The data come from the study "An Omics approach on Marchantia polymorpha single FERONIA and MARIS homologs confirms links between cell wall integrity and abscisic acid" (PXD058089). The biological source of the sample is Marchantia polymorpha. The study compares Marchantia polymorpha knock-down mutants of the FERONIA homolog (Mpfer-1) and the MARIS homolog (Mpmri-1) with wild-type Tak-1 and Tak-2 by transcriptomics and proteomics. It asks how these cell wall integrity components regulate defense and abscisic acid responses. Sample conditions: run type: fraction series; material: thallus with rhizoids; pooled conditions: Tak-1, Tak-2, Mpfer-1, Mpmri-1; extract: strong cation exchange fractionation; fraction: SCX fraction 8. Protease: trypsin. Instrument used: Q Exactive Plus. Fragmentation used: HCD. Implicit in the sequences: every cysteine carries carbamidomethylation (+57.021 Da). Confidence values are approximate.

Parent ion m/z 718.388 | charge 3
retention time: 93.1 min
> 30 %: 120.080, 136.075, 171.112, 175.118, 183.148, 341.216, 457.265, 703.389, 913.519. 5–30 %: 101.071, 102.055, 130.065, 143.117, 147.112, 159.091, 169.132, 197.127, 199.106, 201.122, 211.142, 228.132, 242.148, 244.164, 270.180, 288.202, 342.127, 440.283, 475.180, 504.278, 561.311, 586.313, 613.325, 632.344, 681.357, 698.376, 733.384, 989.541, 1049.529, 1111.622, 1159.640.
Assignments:
102.055: imm E
120.080: imm F
143.117: a2+
159.091: imm W
171.112: b2+
175.118: y1+
183.148: int PI-CO
199.106: int PT
201.122: int SI
211.142: int PI
270.180: b3+
288.202: y2+
341.216: b4+
342.127: int PED
440.283: b5+
457.265: y8++
561.311: y4+
632.344: y5+
703.389: y6+
913.519: y8+
1111.622: y10+
Proposed sequence: AVVAVFNPEDPTPIAAWSIR (almost certain)
Theoretical neutral mass: 2152.1317 Da | Cleavages seen: 11 of 19 | Precursor neutral mass: 2152.142 Da